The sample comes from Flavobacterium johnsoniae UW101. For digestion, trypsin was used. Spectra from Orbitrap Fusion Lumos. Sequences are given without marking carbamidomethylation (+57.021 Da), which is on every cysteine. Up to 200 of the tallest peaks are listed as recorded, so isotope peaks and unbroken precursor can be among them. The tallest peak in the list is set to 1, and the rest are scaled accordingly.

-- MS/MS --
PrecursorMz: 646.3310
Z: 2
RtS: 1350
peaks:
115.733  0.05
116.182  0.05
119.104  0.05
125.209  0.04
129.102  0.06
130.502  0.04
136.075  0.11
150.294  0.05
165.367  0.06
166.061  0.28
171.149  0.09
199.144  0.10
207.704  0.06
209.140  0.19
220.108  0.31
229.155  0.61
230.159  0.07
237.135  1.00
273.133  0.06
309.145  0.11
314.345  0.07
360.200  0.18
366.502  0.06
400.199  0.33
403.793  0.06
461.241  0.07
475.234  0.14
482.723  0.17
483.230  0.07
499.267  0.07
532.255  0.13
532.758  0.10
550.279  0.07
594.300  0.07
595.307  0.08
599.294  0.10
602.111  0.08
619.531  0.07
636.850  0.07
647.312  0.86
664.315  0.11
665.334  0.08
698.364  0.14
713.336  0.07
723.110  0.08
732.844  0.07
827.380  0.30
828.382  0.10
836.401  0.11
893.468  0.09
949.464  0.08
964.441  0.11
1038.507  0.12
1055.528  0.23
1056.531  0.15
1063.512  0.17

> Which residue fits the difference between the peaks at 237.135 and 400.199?
The gap is 163.064, which matches tyrosine (Y), residue mass 163.063.

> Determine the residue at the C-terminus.
L/I, that is, leucine or isoleucine.

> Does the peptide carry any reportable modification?
Modifications to report: none.

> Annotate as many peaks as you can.
y2	229.155
y5	594.300
y6	665.334
y9	1055.528
b2	237.135
b3	400.199
b4	499.267
b6	698.364
b8	949.464
b8 2+	475.234
b9	1063.512
b9 2+	532.255
y9-NH3	1038.507
a2	209.140
immonium Y	136.075
y2 isotope	230.159
b9 2+ isotope	532.758
y9 isotope	1056.531

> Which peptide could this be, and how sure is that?
VHYVQAHNNPL (confidence 0.99)

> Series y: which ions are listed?
y2, y5, y6 and y9.